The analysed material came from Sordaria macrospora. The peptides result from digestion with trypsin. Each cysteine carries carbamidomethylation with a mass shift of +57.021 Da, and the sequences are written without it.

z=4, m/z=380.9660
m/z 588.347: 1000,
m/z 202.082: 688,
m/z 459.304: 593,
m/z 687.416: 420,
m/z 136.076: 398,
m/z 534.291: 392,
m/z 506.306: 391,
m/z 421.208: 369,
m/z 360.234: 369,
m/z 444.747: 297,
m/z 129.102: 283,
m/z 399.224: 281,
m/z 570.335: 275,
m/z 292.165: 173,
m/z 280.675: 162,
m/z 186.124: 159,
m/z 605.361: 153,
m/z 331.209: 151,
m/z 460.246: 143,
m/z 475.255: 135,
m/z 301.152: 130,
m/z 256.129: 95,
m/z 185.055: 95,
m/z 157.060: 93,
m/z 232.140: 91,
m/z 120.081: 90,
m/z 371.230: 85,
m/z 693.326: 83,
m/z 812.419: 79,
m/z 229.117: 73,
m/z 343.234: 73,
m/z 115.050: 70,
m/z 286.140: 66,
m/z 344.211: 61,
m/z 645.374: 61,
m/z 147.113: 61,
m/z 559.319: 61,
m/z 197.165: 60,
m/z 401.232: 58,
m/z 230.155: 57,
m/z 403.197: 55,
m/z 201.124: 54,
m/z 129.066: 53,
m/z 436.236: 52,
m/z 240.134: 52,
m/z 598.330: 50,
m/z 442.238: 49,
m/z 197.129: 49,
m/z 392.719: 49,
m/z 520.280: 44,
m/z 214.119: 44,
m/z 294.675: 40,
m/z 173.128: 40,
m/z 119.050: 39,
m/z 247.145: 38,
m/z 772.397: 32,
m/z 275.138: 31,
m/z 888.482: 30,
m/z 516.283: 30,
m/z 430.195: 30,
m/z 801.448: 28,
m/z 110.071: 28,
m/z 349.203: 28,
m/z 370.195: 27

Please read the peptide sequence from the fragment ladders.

Since the precursor at m/z 380.9660 has charge 4+, its neutral mass is 1519.835 Da.

y ions: C-terminus first, starting mass water plus a proton (19.018):
y1 147.113: +128.095 = K
y3 360.234: +213.121 = maybe G + R, or N + V; order not shown
y4 459.304: +99.070 = V
y5 588.347: +129.043 = E
y6 687.416: +99.069 = V
y7 801.448: +114.032 = N
y8 888.482: +87.034 = S
Beyond the last y ion, up to the whole peptide (MH+): 632.36 = a gap, left open

In the b series, reading runs from the N-terminus and begins at a proton (1.007):
b2 292.165: +291.158 = maybe K + Y; order not shown
b3 421.208: +129.043 = E
b4 534.291: +113.083 = L/I

b 534.291 plus y 888.482 differs from the neutral mass plus two protons by 99.08 = V

Result: [gap 291.158]ELVSNVEV[gap 213.121]K, incomplete where a mass is shown. Read L as L or I.

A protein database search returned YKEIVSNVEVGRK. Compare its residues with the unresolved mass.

YK weighs 291.158, for the gap of 291.158.
GR weighs 213.123, for the gap of 213.121.
Calculated mass 1519.836 Da; observed 1519.835 Da.

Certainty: very high, 99%
Ions assigned: 129.102 (y1-H2O), 136.076 (immonium Y), 147.113 (y1), 186.124 (NV-CO internal), 201.124 (VE-CO internal), 202.082 (SN internal), 214.119 (NV internal), 229.117 (VE internal), 230.155 (y4²⁺), 275.138 (b2-NH3), 286.140 (EVG internal), 292.165 (b2), 294.675 (y5²⁺), 301.152 (VSN internal), 344.211 (y6²⁺), 360.234 (y3), 371.230 (KEI internal), 392.719 (y7-NH3²⁺), 401.232 (y7²⁺), 403.197 (b3-H2O), 421.208 (b3), 430.195 (SNVE internal), 436.236 (y8-NH3²⁺), 442.238 (EVGR internal), 444.747 (y8²⁺), 459.304 (y4), 516.283 (b4-H2O), 534.291 (b4), 570.335 (y5-H2O), 588.347 (y5), 687.416 (y6), 801.448 (y7), 888.482 (y8)